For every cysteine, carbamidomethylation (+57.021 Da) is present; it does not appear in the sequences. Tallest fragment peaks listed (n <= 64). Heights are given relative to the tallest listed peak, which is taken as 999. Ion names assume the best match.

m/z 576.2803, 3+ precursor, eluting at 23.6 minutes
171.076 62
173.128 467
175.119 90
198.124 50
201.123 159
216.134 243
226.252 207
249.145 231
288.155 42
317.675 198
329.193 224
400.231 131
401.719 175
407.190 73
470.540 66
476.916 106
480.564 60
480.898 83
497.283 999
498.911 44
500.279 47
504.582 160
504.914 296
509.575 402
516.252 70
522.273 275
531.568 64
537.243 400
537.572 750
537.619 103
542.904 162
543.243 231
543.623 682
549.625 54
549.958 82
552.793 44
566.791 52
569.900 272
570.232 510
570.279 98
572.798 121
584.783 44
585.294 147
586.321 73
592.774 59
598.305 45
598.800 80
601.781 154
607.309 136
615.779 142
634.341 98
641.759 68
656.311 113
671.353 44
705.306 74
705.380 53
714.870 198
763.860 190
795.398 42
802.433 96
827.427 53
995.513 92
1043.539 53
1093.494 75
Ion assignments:
175.119: y1 +R
400.231: y4 +PGA
497.283: y5 +P
249.145: y5++
634.341: y6 +H
317.675: y6++
705.380: y7 +A
802.433: y8 +P
401.719: y8++
1043.539: y11 +PGS
522.273: y11++
572.798: y12++ +T
480.564: y14+++ +KS(ph)
763.860: y15++ +S
509.575: y15+++
201.123: b2 +TV
288.155: b3 +S
1093.494: b11
615.779: b12++ +H
607.309: y13-H3PO4++
671.353: y14-H3PO4++
714.870: y15-H3PO4++
586.321: b6-H3PO4
827.427: b9-H3PO4
995.513: b11-H3PO4
566.791: b12-H3PO4++
173.128: a2
543.623: precursor-H3PO4+++
570.279: precursor-H2O+++
198.124: internal-SK-H2O
216.134: internal-SK
480.898: y14+++ 13C
Leading candidate: TVSKS(ph)TPGSPAHPPGAR
Assignment confidence: 0.85
Not ruled out: TVSKST(ph)PGSPAHPPGAR, 0.15
The doubt is over which residue is modified.
Molecular formula: C70H116N23O26P
Explained intensity: 55%

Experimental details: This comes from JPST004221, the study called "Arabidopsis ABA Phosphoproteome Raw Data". The biological material was derived from Arabidopsis thaliana. Sample conditions: strain: Col-0; genotype: wild type; material: shoot; treatment: abscisic acid (ABA); dose: 50 µM; time: 90 min; extract: phosphopeptide enrichment (HAMMOC). The digestion used trypsin. Setup: Q Exactive, HCD.